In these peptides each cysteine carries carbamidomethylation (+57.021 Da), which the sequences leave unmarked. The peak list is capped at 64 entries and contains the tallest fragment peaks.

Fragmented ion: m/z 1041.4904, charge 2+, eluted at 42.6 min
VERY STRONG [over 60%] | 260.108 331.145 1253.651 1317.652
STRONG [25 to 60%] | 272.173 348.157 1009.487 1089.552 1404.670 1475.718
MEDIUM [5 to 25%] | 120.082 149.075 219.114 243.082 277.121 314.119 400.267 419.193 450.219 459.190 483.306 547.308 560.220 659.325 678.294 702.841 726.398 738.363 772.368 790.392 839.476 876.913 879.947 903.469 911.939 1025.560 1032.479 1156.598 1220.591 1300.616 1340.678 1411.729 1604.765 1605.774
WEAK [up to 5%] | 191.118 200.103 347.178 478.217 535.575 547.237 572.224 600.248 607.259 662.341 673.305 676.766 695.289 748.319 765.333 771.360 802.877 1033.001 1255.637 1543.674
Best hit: MQAFEASPMWLQDM(ox)KPR (prob. 0.99)
Elemental formula: C91H140N24O26S3; Calculated mass: 2080.9533 Da; Share of listed intensity explained: 90%; Backbone bonds with an ion: 14 of 16; Organism: Homo sapiens
Assignments:
272.173	y2+
400.267	y3+
547.308	y4+
662.341	y5+
790.392	y6+
903.469	y7+
1089.552	y8+
1220.591	y9+
1317.652	y10+
659.325	y10++
1404.670	y11+
702.841	y11++
1475.718	y12+
738.363	y12++
1604.765	y13+
802.877	y13++
911.939	y15++
260.108	b2+
331.145	b3+
478.217	b4+
607.259	b5+
678.294	b6+
765.333	b7+
483.306	y4-CH4SO+
726.398	y6-CH4SO+
772.368	y6-H2O+
839.476	y7-CH4SO+
1025.560	y8-CH4SO+
1156.598	y9-CH4SO+
1253.651	y10-CH4SO+
1300.616	y10-NH3+
1340.678	y11-CH4SO+
1411.729	y12-CH4SO+
243.082	b2-NH3+
314.119	b3-NH3+
450.219	a4+
1009.487	parent-CH4SO++
1032.479	parent-H2O++
191.118	int AF-CO
200.103	int QA
219.114	int AF
277.121	int FE
348.157	int AFE
419.193	int AFEA
120.082	imm F
1605.774	y13+ isotope

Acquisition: Organism of origin: Homo sapiens. Digestion was done with trypsin. Note that fragmentation was by HCD.